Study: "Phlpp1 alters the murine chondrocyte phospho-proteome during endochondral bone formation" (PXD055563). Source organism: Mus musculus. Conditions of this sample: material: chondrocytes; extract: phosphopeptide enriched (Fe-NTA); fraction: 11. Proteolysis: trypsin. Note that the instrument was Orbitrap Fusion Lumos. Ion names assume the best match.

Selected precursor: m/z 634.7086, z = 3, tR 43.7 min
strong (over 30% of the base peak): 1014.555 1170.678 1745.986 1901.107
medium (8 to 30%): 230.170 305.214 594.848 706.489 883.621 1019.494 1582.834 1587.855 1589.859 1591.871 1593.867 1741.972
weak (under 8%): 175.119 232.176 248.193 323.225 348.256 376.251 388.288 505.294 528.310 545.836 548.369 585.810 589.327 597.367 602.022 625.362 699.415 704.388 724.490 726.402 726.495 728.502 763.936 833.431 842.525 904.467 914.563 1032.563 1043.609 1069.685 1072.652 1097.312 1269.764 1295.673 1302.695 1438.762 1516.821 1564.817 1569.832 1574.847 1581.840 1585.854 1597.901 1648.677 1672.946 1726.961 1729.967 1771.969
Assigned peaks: tag ion at 305.214; a1 at 348.256; b1 at 376.251; b2 at 505.294; y7²⁺ at 699.415; b4 at 704.388; b8²⁺ at 726.402; y8²⁺ at 763.936; b5 at 833.431; y2 at 883.621; b6 at 904.467; b7 at 1019.494; y4 at 1069.685; y6 at 1269.764
Putative peptide: [+304.2071]-AEQAEADK[+304.2071]K[+304.2071] (confidence 0.90)
Modifications: a TMTpro tag on the N-terminus, a TMTpro tag on K8 and a TMTpro tag on K9
Molecular formula: C64[13C]21H143N15[15N]6O26
Calculated monoisotopic mass: 1901.1040 Da
Precursor mass error: -0.0 ppm
Intensity explained: 14%
Order taken from the database: none